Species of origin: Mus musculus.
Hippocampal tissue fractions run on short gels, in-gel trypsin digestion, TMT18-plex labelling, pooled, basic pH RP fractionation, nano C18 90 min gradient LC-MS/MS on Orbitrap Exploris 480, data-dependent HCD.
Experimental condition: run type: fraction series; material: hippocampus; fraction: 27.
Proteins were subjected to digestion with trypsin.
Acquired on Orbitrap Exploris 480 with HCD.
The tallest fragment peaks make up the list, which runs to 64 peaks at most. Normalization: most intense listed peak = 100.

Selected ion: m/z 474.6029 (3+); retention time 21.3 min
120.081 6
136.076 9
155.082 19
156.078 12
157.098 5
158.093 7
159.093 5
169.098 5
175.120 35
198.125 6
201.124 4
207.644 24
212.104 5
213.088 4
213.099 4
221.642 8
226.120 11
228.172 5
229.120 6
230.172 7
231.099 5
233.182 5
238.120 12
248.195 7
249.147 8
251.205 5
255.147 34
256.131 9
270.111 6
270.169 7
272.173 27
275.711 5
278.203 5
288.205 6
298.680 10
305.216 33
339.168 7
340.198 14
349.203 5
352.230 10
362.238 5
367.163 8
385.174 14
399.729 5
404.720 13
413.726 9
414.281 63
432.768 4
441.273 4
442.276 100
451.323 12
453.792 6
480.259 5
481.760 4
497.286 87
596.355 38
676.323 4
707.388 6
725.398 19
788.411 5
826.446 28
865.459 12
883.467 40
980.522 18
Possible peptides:
  (tmtpro)-HPGTEVPQPR	99%
Mods: a TMTpro tag on the N-terminus
Explained intensity: 79%
Bonds covered: 8 of 9
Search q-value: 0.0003
Organism: Mus musculus
Precursor neutral mass: 1420.787 Da
Fragment ions:
mz,ion
155.082,int(PG)
158.093,y1-NH3+
175.120,y1+
198.125,int(PQ-CO)
201.124,int(EV-CO)
213.088,int(TE-H2O)
221.642,b1++
226.120,int(PQ)
229.120,int(EV)
231.099,int(TE)
238.120,int(PGT-H2O)
249.147,y4++
255.147,y2-NH3+
256.131,int(PGT)
270.169,b2++
272.173,y2+
298.680,b3++
305.216,intact tag
340.198,b4-H2O++
349.203,b4++
385.174,int(PGTE)
404.720,b5-H2O++
413.726,b5++
414.281,a1+
442.276,b1+
480.259,y4-NH3+
481.760,y9-H2O++
497.286,y4+
596.355,b3+
707.388,y6-H2O+
725.398,y6+
826.446,b5+
865.459,y8-H2O+
883.467,y8+
980.522,y9+